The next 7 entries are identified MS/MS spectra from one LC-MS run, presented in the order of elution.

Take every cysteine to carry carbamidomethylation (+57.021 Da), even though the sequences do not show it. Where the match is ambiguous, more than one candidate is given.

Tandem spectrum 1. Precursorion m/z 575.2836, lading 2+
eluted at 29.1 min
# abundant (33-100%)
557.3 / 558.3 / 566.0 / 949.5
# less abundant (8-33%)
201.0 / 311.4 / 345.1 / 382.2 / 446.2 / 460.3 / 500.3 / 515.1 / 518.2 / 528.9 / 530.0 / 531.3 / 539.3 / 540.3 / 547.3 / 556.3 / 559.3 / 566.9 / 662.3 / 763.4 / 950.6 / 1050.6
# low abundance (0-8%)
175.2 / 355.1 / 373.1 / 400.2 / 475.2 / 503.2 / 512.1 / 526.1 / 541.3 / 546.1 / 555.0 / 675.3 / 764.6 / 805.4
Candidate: VTGETDTTPTK [firm]
Intensity explained: 38%
What each peak is: {"345.1": "y3", "446.2": "y4", "547.3": "y5", "662.3": "y6", "763.4": "y7", "382.2": "y7^2", "949.5": "y9", "475.2": "y9^2", "1050.6": "y10", "201.0": "b2", "805.4": "b8", "373.1": "y7-H2O^2", "566.0": "precursor-H2O^2", "764.6": "y7+i", "950.6": "y9+i"}

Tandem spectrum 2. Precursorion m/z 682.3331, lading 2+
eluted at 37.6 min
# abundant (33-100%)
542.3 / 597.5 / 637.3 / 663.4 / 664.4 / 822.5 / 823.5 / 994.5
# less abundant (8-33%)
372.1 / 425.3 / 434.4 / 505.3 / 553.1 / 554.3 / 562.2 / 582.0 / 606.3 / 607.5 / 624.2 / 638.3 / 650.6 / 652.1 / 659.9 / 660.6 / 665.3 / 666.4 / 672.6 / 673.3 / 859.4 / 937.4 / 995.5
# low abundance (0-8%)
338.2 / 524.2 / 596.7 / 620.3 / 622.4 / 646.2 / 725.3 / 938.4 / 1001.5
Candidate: VAAQGDPGYAATSR [firm]
Intensity explained: 49%
What each peak is: {"434.4": "y4", "505.3": "y5", "725.3": "y7", "822.5": "y8", "937.4": "y9", "994.5": "y10", "597.5": "y12^2", "542.3": "b6", "859.4": "b9", "1001.5": "b11", "524.2": "b6-H2O", "622.4": "b7-NH3", "673.3": "precursor-H2O^2", "823.5": "y8+i", "938.4": "y9+i", "995.5": "y10+i"}

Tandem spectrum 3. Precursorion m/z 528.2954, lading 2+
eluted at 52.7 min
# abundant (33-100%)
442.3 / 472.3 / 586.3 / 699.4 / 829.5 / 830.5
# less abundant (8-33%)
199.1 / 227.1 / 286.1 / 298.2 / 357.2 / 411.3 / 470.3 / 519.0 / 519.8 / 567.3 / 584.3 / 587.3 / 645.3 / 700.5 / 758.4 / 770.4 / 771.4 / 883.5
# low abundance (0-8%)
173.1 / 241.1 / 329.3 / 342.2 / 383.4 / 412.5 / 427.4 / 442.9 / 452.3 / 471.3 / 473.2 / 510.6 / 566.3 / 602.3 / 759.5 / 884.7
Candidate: TALALNPEAR [firm]
Intensity explained: 53%
What each peak is: {"472.3": "y4", "586.3": "y5", "699.4": "y6", "770.4": "y7", "883.5": "y8", "442.3": "y8^2", "173.1": "b2", "286.1": "b3", "357.2": "b4", "470.3": "b5", "584.3": "b6", "452.3": "b5-H2O", "566.3": "b6-H2O", "567.3": "b6-NH3", "329.3": "a4", "471.3": "b5+i", "473.2": "y4+i", "587.3": "y5+i", "700.5": "y6+i", "771.4": "y7+i"}

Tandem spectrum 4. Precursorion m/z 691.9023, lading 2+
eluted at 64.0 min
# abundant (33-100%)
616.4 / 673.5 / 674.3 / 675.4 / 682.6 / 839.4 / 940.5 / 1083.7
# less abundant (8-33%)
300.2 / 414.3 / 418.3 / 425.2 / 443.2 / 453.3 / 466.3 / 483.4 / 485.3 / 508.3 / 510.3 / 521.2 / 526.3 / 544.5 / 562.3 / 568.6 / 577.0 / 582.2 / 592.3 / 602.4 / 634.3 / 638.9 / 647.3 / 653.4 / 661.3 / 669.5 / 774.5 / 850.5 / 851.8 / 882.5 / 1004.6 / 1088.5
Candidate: NGQPVLVGTVSIAK [good]
Intensity explained: 27%
What each peak is: {"418.3": "y4", "675.4": "y7", "774.5": "y8", "1083.7": "y11", "300.2": "b3", "592.3": "b6-NH3", "682.6": "precursor-H2O^2"}

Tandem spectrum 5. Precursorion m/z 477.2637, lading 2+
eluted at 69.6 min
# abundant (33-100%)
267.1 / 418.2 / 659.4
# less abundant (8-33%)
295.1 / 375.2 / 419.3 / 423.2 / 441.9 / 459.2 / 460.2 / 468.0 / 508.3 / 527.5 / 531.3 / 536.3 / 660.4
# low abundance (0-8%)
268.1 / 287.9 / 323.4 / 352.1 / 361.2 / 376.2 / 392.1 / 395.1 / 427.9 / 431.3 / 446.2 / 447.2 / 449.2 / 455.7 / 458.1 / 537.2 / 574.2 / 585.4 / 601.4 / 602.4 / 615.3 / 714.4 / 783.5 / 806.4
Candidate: FFGALGSVR [firm]
Intensity explained: 67%
What each peak is: {"361.2": "y3", "418.2": "y4", "531.3": "y5", "602.4": "y6", "659.4": "y7", "806.4": "y8", "295.1": "b2", "352.1": "b3", "423.2": "b4", "536.3": "b5", "585.4": "y6-NH3", "267.1": "a2", "508.3": "a5", "419.3": "y4+i", "537.2": "b5+i", "660.4": "y7+i"}

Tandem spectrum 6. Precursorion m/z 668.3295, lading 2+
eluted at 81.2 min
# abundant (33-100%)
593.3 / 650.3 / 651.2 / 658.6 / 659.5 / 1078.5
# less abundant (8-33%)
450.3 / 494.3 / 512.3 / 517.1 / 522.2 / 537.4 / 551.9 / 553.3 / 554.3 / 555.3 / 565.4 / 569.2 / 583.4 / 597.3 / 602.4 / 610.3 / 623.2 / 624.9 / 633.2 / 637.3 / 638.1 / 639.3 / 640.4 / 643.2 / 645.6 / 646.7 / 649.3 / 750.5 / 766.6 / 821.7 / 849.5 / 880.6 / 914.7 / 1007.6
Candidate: WAADAADFVLEK [good]
Intensity explained: 7%
What each peak is: {"750.5": "y6", "1007.6": "y9", "1078.5": "y10"}

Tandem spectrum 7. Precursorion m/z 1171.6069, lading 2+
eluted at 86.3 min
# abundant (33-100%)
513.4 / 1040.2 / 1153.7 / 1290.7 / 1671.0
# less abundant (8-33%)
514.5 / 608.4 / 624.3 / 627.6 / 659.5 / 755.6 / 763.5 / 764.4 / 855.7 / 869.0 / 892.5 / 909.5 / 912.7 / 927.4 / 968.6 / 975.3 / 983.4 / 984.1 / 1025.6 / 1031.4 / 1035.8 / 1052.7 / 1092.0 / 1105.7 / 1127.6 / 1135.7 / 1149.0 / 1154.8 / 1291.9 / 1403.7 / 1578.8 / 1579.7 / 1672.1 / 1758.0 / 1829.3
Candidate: TAVNQASPGLLPAEQLETFEAR [good]
Intensity explained: 33%
What each peak is: {"1290.7": "y11", "1403.7": "y12", "1671.0": "y15", "1758.0": "y16", "1052.7": "b11", "1105.7": "y9-NH3", "1291.9": "y11+i", "1672.1": "y15+i"}

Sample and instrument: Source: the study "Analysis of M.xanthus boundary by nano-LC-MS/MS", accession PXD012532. The sample was taken from Myxococcus xanthus DK 1622. Digestion protease: trypsin. MS2 spectra: CID, acquired on LTQ Orbitrap Velos. Low-resolution MS/MS; allow 0.5 m/z on fragment masses.